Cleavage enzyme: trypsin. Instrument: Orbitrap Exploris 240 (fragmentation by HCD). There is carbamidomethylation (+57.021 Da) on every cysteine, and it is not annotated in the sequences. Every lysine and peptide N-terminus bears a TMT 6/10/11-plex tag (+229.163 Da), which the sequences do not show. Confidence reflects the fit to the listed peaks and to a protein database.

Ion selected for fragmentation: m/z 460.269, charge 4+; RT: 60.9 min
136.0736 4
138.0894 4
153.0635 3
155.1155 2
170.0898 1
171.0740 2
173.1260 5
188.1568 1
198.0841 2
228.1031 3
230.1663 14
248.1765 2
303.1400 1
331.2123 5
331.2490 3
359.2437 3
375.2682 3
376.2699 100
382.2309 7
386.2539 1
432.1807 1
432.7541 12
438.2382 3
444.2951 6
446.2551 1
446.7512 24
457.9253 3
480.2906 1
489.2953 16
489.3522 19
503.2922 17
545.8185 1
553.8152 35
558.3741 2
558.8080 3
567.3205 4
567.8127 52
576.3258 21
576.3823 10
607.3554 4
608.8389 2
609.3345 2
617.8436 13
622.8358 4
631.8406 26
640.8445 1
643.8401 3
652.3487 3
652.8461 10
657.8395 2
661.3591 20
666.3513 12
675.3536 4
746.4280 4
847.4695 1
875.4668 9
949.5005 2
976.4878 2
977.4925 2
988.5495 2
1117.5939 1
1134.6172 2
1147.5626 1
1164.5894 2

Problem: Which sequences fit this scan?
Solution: TIYRELEQSIK
Conf.: confident
Close rivals: none

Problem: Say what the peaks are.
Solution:
136.0736 immonium Y
230.1663 tag ion
331.2123 b1
359.2437 y1-NH3
376.2699 y1
382.2309 b4++
438.2382 b5-NH3++
444.2951 b2
446.7512 b5++
489.3522 y2
503.2922 b6++
558.3741 y3-H2O
558.8080 b7-H2O++
567.8127 b7++
576.3823 y3
607.3554 b3
622.8358 b8-H2O++
631.8406 b8++
666.3513 b9-H2O++
675.3536 b9++
746.4280 b4-NH3
875.4668 b5-NH3
988.5495 b6-NH3
1117.5939 b7-NH3
1134.6172 b7

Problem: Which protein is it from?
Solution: Protein kinase C and casein kinase substrate in neurons protein 2 (Pacsin2, Q9WVE8), residues 265 to 275.

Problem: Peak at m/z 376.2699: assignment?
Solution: Ion: y1. m/z: 376.2699. Corresponds to the last residue (K), charge 1+.

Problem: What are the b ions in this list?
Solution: b1, b2, b3, b4, b5, b6, b7, b8 and b9.